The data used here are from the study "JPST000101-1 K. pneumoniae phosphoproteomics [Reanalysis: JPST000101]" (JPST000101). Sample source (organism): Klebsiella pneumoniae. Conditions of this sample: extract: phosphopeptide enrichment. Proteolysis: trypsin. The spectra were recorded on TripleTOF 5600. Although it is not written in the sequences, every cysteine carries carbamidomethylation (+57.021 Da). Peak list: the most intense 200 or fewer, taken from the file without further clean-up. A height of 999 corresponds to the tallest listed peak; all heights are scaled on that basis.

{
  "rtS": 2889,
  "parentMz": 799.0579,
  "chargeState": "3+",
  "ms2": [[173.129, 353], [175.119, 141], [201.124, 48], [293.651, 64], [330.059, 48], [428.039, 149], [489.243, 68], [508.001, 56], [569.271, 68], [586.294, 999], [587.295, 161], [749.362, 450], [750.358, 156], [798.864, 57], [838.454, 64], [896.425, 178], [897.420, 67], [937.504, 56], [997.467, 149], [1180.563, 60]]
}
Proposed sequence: SIGATTHIGVTASSDTFYPGQER, 90%
Modifications: none
Explained intensity: 83%
Cleavages seen: 9 of 22
Observed mass: 2394.152 Da
Order not shown by the fragments: S1-I2, G3-G9, T11-D15, G20-E22
Assignments: 586.294: y5; 749.362: y6; 173.129: a2; 896.425: y7; 587.295: y5+i; 997.467: y8; 175.119: y1; 569.271: y5-17; 489.243: y4; 838.454: b9; 293.651: y5^2; 937.504: b10; 201.124: b2